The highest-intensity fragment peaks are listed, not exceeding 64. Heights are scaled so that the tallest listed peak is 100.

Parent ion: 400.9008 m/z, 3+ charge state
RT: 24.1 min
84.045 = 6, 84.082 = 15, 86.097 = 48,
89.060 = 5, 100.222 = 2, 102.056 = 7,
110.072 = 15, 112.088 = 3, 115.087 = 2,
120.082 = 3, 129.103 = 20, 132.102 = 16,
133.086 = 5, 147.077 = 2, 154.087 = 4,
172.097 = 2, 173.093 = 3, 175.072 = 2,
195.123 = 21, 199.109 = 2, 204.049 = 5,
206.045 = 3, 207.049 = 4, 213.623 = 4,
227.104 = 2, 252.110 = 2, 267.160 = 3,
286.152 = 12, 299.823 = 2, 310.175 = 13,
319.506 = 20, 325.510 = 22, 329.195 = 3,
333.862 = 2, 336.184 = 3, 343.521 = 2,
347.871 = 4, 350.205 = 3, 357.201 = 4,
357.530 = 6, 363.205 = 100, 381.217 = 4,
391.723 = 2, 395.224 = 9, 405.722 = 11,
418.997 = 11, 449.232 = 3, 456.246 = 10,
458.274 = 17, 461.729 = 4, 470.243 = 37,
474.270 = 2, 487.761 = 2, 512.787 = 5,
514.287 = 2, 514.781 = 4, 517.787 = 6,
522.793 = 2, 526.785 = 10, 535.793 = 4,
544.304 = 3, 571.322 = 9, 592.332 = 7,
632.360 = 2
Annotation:
  84.045 Imm-E-H2O
  86.097 Imm-L/I
  102.056 Imm-E
  112.088 Imm-R-NH3
  132.102 y1
  286.152 b2
  350.205 b5 2+
  395.224 p-NH3 3+
  405.722 b6-NH3 2+
  458.274 y7 2+
  470.243 b7-NH3 2+
  514.287 y8-NH3 2+
  522.793 y8 2+
  526.785 b8-NH3 2+
Likeliest peptide: RETRRQELL, 85%
Mods: none
Monoisotopic mass: 1199.6735 Da
Precursor error: +5.9 ppm
Explained intensity: 32%
Source protein: tRNA-splicing endonuclease subunit Sen34 (TSEN34, Q9BSV6)
Location: 105-113
Protein's organism: Homo sapiens
Observed mass: 1199.681 Da
Order not fixed by the main ion series: T3-R5, Q6-L8

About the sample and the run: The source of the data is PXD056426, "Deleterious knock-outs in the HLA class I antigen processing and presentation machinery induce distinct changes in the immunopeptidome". Sample origin: Homo sapiens. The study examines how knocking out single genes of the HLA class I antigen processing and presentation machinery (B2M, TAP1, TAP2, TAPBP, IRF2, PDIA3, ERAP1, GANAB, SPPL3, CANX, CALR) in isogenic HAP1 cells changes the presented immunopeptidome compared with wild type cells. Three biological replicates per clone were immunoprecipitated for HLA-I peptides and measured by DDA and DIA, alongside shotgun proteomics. Was there a digestion step? No, the peptides were measured without protease treatment. Acquisition: HCD on Q Exactive HF.